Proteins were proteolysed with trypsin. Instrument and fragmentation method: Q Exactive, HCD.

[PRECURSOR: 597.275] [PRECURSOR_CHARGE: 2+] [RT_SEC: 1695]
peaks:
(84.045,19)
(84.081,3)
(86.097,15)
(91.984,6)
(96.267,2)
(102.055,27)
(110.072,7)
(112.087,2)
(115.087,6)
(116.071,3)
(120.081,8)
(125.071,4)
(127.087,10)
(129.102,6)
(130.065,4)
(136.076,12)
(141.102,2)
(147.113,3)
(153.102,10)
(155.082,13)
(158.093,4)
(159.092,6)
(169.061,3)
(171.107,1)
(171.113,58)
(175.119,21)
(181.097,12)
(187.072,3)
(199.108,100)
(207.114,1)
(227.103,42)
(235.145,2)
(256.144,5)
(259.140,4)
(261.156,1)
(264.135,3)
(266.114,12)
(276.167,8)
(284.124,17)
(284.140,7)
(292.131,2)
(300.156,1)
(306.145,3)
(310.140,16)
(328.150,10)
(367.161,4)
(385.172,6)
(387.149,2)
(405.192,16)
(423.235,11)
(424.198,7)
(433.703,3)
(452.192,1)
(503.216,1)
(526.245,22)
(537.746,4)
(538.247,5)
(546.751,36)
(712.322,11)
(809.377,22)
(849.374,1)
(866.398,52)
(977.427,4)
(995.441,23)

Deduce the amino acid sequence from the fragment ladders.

The precursor at m/z 597.275, charge 2+, has a neutral mass of 1192.535 Da.

Starting from water plus a proton (19.018), the y series reads from the C-terminus:
y1 175.119: +156.101 = R
y2 276.167: +101.048 = T
y3 423.235: +147.068 = F
y4 526.245: +103.010 = C
y5 712.322: +186.077 = W
y6 809.377: +97.055 = P
y7 866.398: +57.021 = G
y8 995.441: +129.043 = E
Difference between MH+ and the last y ion: 198.10 = perhaps P + T (order unknown)

b ladder as read from the N-terminus, with a proton (1.007) as the base:
b2 199.108: +198.101 = perhaps P + T (order unknown)
b3 328.150: +129.042 = E
b4 385.172: +57.022 = G

Putting the steps together: <gap 198.101>EGPWCFTR. This is not a full sequence.

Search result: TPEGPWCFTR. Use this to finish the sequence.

198.101 = TP (calculated 198.100)
The peptide's calculated mass is 1192.534 Da.

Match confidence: firm
Matched peaks: {"imm(E-H2O)": 84.045, "imm(E)": 102.055, "imm(R-NH3)": 112.087, "imm(F)": 120.081, "int(GP-CO)": 127.087, "int(GP)": 155.082, "y1-NH3": 158.093, "imm(W)": 159.092, "int(EG-H2O)": 169.061, "a2": 171.113, "y1": 175.119, "b2-H2O": 181.097, "int(EG)": 187.072, "b2": 199.108, "int(PE)": 227.103, "int(PW-CO)": 256.144, "y2-NH3": 259.140, "int(PEG-H2O)": 266.114, "y2": 276.167, "int(PEG)": 284.124, "int(PW)": 284.140, "a3": 300.156, "b3-H2O": 310.140, "b3": 328.150, "b4-H2O": 367.161, "b4": 385.172, "int(PWC)": 387.149, "y6(2+)": 405.192, "y3": 423.235, "y7(2+)": 433.703, "y4": 526.245, "y9-H2O(2+)": 537.746, "y9-H2O(2+) iso1": 538.247, "y9(2+)": 546.751, "y5": 712.322, "y6": 809.377, "y7-NH3": 849.374, "y7": 866.398, "y8-H2O": 977.427, "y8": 995.441}